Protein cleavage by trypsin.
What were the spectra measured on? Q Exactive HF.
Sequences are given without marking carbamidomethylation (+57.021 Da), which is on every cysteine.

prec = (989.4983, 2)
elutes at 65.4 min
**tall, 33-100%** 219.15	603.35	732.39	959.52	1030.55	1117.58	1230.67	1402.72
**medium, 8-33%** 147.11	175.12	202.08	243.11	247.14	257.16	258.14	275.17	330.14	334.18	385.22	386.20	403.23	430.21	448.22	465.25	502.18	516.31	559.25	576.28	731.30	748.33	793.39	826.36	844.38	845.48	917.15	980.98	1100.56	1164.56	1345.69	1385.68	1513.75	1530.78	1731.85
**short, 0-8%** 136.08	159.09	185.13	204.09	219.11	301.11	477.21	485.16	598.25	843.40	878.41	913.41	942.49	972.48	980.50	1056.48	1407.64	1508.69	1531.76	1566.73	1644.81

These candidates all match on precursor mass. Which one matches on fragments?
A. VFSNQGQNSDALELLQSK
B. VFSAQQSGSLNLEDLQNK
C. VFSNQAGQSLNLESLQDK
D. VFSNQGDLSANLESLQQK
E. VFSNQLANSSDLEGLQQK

D, which is VFSNQGDLSANLESLQQK. Matched b and y ion counts: 10 for A, 5 for B, 9 for C, 21 for D and 12 for E.

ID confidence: confident
Fragment assignments:
147.11  y1
202.08  internal SN
219.15  a2
243.11  internal NQ
247.14  b2
257.16  y2-H2O
258.14  y2-NH3
275.17  y2
301.11  internal QGD
330.14  internal SNQ
334.18  b3
385.22  y3-H2O
386.20  y3-NH3
403.23  y3
430.21  b4-H2O
448.22  b4
477.21  internal FSNQ
516.31  y4
559.25  b5-NH3
576.28  b5
603.35  y5
731.30  b7-NH3
732.39  y6
748.33  b7
843.40  b8-H2O
844.38  b8-NH3
845.48  y7
942.49  y8-NH3
959.52  y8
980.50  p-H2O++
980.98  p-NH3++
1030.55  y9
1100.56  y10-NH3
1117.58  y10
1230.67  y11
1345.69  y12
1385.68  y13-NH3
1402.72  y13
1513.75  y14-NH3
1530.78  y14
1644.81  y15
1731.85  y16